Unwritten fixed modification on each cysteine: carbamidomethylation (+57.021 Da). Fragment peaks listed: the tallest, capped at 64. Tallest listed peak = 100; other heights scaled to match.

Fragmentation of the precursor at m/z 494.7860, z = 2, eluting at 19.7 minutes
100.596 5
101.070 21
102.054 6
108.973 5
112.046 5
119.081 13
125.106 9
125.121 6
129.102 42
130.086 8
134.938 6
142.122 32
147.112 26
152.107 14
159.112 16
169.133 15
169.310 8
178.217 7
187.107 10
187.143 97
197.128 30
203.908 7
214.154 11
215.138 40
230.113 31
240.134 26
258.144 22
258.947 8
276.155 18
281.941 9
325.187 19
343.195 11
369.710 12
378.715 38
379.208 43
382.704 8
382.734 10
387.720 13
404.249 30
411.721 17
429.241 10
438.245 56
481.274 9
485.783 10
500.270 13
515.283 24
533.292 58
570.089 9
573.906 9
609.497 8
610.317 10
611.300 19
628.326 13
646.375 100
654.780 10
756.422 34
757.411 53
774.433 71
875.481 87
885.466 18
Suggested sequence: LTQIEKEK - 0.99
Modified residues: none | Molecular formula: C43H77N11O15 | Calculated mass: 987.5601 Da | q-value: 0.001 | Organism: Flavobacterium johnsoniae | Precursor neutral mass: 987.557 Da | Order not shown by the fragments: none
Identified fragments:
imm Q 101.07
imm E 102.05
y1-H2O 129.10
y1-NH3 130.09
y1 147.11
a2 187.14
b2-H2O 197.13
b2 215.14
internal TQ 230.11
y2-H2O 258.14
y2 276.16
b3-H2O 325.19
b3 343.20
y6-H2O++ 378.72
y6-NH3++ 379.21
y6++ 387.72
y3 404.25
y7-H2O++ 429.24
y7++ 438.25
prec-H2O++ 485.78
internal IEKE 500.27
y4-H2O 515.28
y4 533.29
y5 646.38
y6-H2O 756.42
y6-NH3 757.41
y6 774.43
y7 875.48

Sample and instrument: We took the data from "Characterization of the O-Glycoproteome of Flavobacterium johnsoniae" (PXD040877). Organism of origin: Flavobacterium johnsoniae UW101. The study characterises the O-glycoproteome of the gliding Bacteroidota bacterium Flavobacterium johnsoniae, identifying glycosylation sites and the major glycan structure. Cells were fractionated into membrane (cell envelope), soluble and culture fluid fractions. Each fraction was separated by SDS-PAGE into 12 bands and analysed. Proteolysis: trypsin. Data were collected on Orbitrap Fusion Lumos.